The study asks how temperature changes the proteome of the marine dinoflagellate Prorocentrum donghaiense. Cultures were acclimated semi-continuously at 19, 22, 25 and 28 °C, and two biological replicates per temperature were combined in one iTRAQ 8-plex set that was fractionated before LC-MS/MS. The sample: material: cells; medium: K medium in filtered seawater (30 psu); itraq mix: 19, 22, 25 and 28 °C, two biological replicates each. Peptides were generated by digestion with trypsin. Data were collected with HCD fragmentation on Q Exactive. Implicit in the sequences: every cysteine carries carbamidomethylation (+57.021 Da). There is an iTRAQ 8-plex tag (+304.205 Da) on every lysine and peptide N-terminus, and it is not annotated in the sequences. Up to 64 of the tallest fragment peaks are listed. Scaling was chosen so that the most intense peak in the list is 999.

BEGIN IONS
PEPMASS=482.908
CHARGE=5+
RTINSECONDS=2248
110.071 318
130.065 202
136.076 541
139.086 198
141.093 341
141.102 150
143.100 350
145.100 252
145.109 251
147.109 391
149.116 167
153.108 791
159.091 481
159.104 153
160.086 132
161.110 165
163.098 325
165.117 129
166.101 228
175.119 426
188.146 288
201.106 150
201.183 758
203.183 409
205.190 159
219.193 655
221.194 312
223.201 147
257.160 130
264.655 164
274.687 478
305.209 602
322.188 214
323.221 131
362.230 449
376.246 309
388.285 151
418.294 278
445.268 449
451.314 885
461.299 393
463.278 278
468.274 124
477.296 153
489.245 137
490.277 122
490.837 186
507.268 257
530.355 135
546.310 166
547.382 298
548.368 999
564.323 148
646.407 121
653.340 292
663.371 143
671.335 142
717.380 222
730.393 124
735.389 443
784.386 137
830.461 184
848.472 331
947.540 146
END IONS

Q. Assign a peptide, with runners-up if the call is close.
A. {"GTTGGGLVVGTIIKPK": "high, 99%"}

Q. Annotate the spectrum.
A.
mz,ion
451.314,y1
548.368,y2
274.687,y2++
490.837,y3++
547.382,y4++
362.230,b1
463.278,b2
564.323,b3
735.389,b6
848.472,b7
947.540,b8
530.355,y2-H2O
445.268,b2-H2O
546.310,b3-H2O
717.380,b6-H2O
830.461,b7-H2O
305.209,intact tag